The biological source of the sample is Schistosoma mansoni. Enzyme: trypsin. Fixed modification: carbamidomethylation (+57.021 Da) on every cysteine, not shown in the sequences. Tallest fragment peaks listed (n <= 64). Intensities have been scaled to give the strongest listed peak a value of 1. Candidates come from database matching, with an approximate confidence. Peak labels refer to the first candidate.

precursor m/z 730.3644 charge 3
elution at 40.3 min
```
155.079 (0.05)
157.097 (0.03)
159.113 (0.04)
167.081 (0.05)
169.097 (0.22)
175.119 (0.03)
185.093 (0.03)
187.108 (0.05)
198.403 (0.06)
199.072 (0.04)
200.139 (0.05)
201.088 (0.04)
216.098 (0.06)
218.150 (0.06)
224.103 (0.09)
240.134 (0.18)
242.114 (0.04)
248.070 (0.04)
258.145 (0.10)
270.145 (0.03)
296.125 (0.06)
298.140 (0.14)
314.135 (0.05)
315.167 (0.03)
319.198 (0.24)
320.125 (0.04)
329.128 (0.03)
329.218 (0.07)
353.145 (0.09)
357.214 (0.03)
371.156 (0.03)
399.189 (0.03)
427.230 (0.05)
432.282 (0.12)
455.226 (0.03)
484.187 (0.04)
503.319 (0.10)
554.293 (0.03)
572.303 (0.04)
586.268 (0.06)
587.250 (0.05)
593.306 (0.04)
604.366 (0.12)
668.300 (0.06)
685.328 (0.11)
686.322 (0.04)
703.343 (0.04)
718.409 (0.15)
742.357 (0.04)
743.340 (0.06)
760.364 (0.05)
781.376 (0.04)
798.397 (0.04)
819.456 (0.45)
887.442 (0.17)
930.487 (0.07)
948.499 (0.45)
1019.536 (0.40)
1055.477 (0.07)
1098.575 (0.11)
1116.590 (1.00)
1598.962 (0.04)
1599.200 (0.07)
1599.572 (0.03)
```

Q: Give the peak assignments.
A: [(157.097, "PS-CO internal"), (159.113, "a2"), (167.081, "PS-H2O internal"), (169.097, "b2-H2O"), (185.093, "PS internal"), (187.108, "b2"), (200.139, "y2-H2O"), (201.088, "AE internal"), (216.098, "NT internal"), (218.150, "y2"), (224.103, "GPS-H2O internal"), (240.134, "b3-H2O"), (242.114, "GPS internal"), (258.145, "b3"), (296.125, "PSE-H2O internal"), (298.140, "EPA internal"), (314.135, "PSE internal"), (315.167, "VNT internal"), (319.198, "y3"), (329.218, "a4"), (357.214, "b4"), (371.156, "GPSE internal"), (399.189, "PAET internal"), (432.282, "y4"), (503.319, "y5"), (554.293, "b6-H2O"), (572.303, "b6"), (604.366, "y6"), (685.328, "b7-H2O"), (686.322, "b7-NH3"), (703.343, "b7"), (718.409, "y7"), (742.357, "b8-H2O"), (743.340, "b8-NH3"), (760.364, "b8"), (819.456, "y8"), (930.487, "y9-H2O"), (948.499, "y9"), (1019.536, "y10"), (1055.477, "b11-H2O"), (1098.575, "y11-H2O"), (1116.590, "y11")]

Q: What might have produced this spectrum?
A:
1. VSAVNTMGPSEPAETNTAITAK | 99%

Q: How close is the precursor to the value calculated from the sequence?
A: From the calculated m/z, 730.3633, an error of +1.5 ppm follows.

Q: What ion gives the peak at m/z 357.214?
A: The ion at m/z 357.214 is b4, corresponding to the first 4 residues (VSAV), charge 1+.

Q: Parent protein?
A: non-specific serine/threonine protein kinase (A0A5K4ELN3), residues 2742 to 2763; it is shared, with other genes numbering 1.

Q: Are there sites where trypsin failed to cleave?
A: Missed sites: 0.